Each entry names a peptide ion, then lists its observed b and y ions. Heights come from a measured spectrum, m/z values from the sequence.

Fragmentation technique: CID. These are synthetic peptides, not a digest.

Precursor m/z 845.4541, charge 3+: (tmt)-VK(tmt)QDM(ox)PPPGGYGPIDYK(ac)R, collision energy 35
329.2386, 2% b1
343.7519, 2% b2^2
407.7812, 3% b3^2
417.2294, 1% y6^2
465.2946, 100% b4^2
508.2878, 24% y3
538.8124, 27% b5^2
555.7825, 10% y9^2
587.3387, 9% b6^2
623.3148, 4% y4
632.8196, 8% y11^2
635.8651, 7% b7^2
681.3461, 20% y12^2
684.3915, 1% b8^2
686.4965, 2% b2
712.9022, 3% b9^2
729.8724, 41% y13^2
741.4130, 5% b10^2
803.3901, 2% y14^2
814.5551, 3% b3
822.9446, 3% b11^2
833.4516, 3% y6
851.4554, 4% b12^2
890.4730, 12% y7
924.9329, 2% y16^2
929.5820, 17% b4
956.5238, 4% b14^2
1014.0372, 22% b15^2
1053.5364, 5% y8
1076.6174, 27% b5
1095.5690, 2% b16^2
1103.5619, 2% y17^2
1110.5579, 6% y9
1167.5793, 5% y10
1173.6702, 1% b6
1180.6217, 6% b17^2
1264.6321, 19% y11
1361.6848, 16% y12
1458.7375, 12% y13
1605.7729, 11% y14

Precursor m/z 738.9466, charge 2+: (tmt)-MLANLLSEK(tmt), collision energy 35
361.2107, 61% b1
376.2757, 57% y1
474.2948, 54% b2
502.3029, 3% y7^2
505.3183, 32% y2
545.3318, 58% b3
592.3503, 99% y3
659.3748, 68% b4
705.4344, 100% y4
772.4589, 73% b5
818.5185, 45% y5
885.5429, 69% b6
932.5614, 63% y6
972.5750, 18% b7
1003.5985, 72% y7
1101.6176, 21% b8
1116.6826, 61% y8

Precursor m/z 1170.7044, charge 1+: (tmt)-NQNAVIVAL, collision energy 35
472.2717, 2% b2
586.3146, 8% b3
657.3517, 23% b4
756.4202, 57% b5
869.5042, 78% b6
968.5726, 100% b7
1039.6097, 65% b8

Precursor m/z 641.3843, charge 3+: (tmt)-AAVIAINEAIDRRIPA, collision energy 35
187.1077, 4% y2
301.2073, 4% b1
306.7007, 100% y5^2
364.2141, 2% y6^2
372.2444, 6% b2
420.7561, 3% y7^2
456.2929, 30% y4
471.3128, 18% b3
520.7960, 5% y9^2
577.8174, 4% y10^2
584.3969, 24% b4
612.3940, 18% y5
655.4340, 32% b5
669.8781, 4% y12^2
726.4201, 7% y13^2
727.4210, 5% y6
733.9301, 6% b12^2
768.5181, 19% b6
775.9543, 15% y14^2
811.9806, 31% b13^2
840.5050, 2% y7
868.5226, 1% b14^2
882.5610, 46% b7
911.5421, 1% y8
1011.6036, 11% b8
1082.6407, 4% b9
1195.7247, 2% b10
1310.7517, 35% b11

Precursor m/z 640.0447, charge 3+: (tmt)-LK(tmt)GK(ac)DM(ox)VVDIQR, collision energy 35
315.6821, 1% y5^2
343.2543, 2% b1
350.7597, 5% b2^2
379.2704, 1% b3^2
416.2616, 63% y3
464.3232, 4% b4^2
521.8367, 100% b5^2
531.2885, 4% y4
595.3544, 4% b6^2
630.3569, 4% y5
644.8886, 4% b7^2
694.4228, 6% b8^2
700.5121, 2% b2
729.4254, 4% y6
751.9363, 57% b9^2
757.5336, 2% b3
788.4399, 5% y11^2
808.4783, 4% b10^2
872.5076, 15% b11^2
876.4608, 14% y7
927.6392, 3% b4
991.4877, 2% y8